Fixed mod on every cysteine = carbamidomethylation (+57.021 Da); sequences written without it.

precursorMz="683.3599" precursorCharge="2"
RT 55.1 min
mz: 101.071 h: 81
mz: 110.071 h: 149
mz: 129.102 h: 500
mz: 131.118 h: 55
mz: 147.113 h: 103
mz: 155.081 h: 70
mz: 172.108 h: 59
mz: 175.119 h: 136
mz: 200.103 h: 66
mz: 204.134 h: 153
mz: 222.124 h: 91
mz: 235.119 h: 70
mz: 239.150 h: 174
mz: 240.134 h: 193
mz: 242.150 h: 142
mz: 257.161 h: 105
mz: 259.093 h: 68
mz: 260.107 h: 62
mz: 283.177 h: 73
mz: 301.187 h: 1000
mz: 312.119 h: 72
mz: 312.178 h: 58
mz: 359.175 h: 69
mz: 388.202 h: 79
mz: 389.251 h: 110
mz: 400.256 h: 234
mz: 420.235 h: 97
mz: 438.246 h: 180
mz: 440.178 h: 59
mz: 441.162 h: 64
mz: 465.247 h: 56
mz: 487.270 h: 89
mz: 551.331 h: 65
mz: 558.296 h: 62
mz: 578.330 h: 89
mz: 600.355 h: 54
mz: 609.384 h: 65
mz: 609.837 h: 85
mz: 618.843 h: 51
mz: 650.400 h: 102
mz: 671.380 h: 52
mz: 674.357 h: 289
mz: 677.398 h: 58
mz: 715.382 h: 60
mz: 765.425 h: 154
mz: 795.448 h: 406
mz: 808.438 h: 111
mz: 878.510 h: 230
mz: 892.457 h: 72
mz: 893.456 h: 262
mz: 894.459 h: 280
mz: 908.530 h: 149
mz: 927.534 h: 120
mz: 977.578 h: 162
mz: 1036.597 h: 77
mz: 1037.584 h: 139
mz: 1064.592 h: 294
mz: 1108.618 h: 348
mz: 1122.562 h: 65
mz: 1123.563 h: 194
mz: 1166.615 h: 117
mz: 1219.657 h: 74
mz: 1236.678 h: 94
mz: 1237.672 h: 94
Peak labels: 101.071 (a1), 110.071 (H immonium), 172.108 (a2), 175.119 (y1), 200.103 (b2), 312.119 (b3-NH3), 312.178 (y2), 440.178 (b4-H2O), 441.162 (b4-NH3), 609.384 (y4), 674.357 (parent-H2O²⁺), 795.448 (y6), 908.530 (y7), 1037.584 (y8), 1166.615 (y9)
Best candidate: QAEEIGEK(prop)LHR
Estimated probability: 0.90
Other contenders: -
PTMs: propionylation on K8 | Error: +0.3 ppm | Explained intensity: 21% | Backbone bonds with an ion: 7 of 10 | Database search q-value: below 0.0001 | From protein: Plectin (PLEC, Q15149) | Neutral mass: 1364.705 Da | Order not fixed by the main ion series: Q1-A2, G6-E7, K8-L9

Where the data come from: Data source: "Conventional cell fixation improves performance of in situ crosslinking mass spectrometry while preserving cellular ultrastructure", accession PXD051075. The study's record names Escherichia coli and Homo sapiens. Sample details: strain: A549; material: cells; treatment: no fixation; dose: 1 mM labeling reagent; time: 30 min labeling; medium: Ham's F-12K with 10% FBS. Enzymatic digestion was performed using trypsin. How were the spectra acquired? On Orbitrap Eclipse, using HCD.